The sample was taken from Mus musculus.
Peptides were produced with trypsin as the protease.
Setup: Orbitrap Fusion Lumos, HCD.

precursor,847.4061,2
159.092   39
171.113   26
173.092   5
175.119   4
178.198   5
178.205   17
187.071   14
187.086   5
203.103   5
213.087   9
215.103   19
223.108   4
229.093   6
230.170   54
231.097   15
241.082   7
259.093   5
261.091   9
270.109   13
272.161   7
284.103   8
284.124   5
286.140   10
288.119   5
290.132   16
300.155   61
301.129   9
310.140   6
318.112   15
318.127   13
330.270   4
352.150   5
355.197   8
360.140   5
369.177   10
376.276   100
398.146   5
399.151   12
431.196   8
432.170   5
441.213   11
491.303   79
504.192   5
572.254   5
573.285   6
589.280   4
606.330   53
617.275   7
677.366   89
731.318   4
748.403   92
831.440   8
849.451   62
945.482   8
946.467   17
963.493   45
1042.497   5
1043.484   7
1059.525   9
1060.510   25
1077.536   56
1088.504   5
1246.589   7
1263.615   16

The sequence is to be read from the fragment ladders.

The precursor sits at m/z 847.4061 with charge 2+, so the neutral mass is 1692.798 Da.

Starting from water plus a proton (19.018), the y series reads from the C-terminus:
y1 376.276: +357.258 = K(+229.16)
y2 491.303: +115.027 = D
y3 606.330: +115.027 = D
y4 677.366: +71.036 = A
y5 748.403: +71.037 = A
y6 849.451: +101.048 = T
y7 963.493: +114.042 = N
y8 1077.536: +114.043 = N
y9 1263.615: +186.079 = W
From the final y ion to the whole peptide (MH+): 430.19 = a gap (residues unknown)

We read the b series from the N-terminus, starting from a proton (1.007):
b2 171.113: +170.106 = possibly A + V, or G + L/I
b3 300.155: +129.042 = E
b4 431.196: +131.041 = M
b5 617.275: +186.079 = W
b6 731.318: +114.043 = N

That gives [gap 170.106]EMWNNTAADDK[TMT6plex]; these steps do not settle the rest.

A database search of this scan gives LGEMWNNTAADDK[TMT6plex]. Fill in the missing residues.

LG weighs 170.106, for the gap of 170.106.
The peptide's calculated mass is 1692.798 Da.

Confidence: 0.99
Annotated peaks: 376.276 is y1+; 748.403 is y5+; 677.366 is y4+; 491.303 is y2+; 849.451 is y6+; 300.155 is b3+; 1077.536 is y8+; 230.170 is intact tag; 606.330 is y3+; 963.493 is y7+; 159.092 is Imm-W; 171.113 is b2+; 1060.510 is y8-NH3+; 946.467 is y7-NH3+; 1263.615 is y9+; 290.132 is int MW-CO; 318.112 is int GEM; 187.071 is int GE; 318.127 is int MW; 301.129 is int WN; 261.091 is int EM; 1059.525 is y8-H2O+; 831.440 is y6-H2O+; 945.482 is y7-H2O+; 431.196 is b4+; 1246.589 is y9-NH3+; 617.275 is b5+; 272.161 is a3+; 229.093 is int NN; 432.170 is int MWN; 173.092 is int TA; 504.192 is int GEMW; 589.280 is a5+; 731.318 is b6+